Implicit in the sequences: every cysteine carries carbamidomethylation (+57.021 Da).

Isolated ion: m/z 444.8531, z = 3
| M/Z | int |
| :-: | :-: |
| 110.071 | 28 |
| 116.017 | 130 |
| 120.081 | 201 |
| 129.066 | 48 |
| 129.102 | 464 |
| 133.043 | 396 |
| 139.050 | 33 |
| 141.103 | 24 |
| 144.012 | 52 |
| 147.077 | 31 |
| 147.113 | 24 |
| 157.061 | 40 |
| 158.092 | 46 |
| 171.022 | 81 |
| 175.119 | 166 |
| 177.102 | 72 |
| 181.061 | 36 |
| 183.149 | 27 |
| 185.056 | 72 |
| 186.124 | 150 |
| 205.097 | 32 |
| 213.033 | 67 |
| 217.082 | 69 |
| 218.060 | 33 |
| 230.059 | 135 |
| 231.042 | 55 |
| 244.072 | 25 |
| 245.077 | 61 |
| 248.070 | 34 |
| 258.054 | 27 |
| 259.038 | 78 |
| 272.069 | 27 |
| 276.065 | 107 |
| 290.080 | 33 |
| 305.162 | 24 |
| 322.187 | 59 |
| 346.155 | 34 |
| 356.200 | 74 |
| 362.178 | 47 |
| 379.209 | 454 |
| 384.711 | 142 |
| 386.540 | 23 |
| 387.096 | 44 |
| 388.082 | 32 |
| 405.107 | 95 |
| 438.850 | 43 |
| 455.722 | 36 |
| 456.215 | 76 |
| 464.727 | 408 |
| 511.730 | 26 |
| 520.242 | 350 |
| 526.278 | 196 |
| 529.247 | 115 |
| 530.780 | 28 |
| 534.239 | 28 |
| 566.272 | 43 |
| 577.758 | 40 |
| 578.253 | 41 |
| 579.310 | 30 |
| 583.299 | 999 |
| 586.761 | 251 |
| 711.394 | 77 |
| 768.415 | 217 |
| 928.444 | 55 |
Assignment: CDECGKGFGFR (0.99)
PTMs: only the fixed ones; Precursor error: -0.9 ppm; Backbone bonds with an ion: 10 of 10; Neutral mass: 1331.537 Da
Identified fragments: [(175.119, "y1"), (322.187, "y2"), (379.209, "y3"), (526.278, "y4"), (583.299, "y5"), (711.394, "y6"), (356.200, "y6(2+)"), (768.415, "y7"), (384.711, "y7(2+)"), (928.444, "y8"), (464.727, "y8(2+)"), (529.247, "y9(2+)"), (586.761, "y10(2+)"), (276.065, "b2"), (405.107, "b3"), (158.092, "y1-NH3"), (305.162, "y2-NH3"), (566.272, "y5-NH3"), (456.215, "y8-NH3(2+)"), (520.242, "y9-H2O(2+)"), (577.758, "y10-H2O(2+)"), (578.253, "y10-NH3(2+)"), (258.054, "b2-H2O"), (387.096, "b3-H2O"), (133.043, "a1"), (248.070, "a2"), (438.850, "p-H2O(3+)"), (177.102, "int. GF-CO"), (186.124, "int. GK"), (205.097, "int. GF"), (217.082, "int. DE-CO"), (218.060, "int. CG"), (245.077, "int. DE"), (272.069, "int. EC-H2O"), (290.080, "int. EC"), (346.155, "int. CGK"), (120.081, "Imm-F")]

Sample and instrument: Recorded for this sample: run type: standard. These are HCD spectra. Source: synthetic peptides.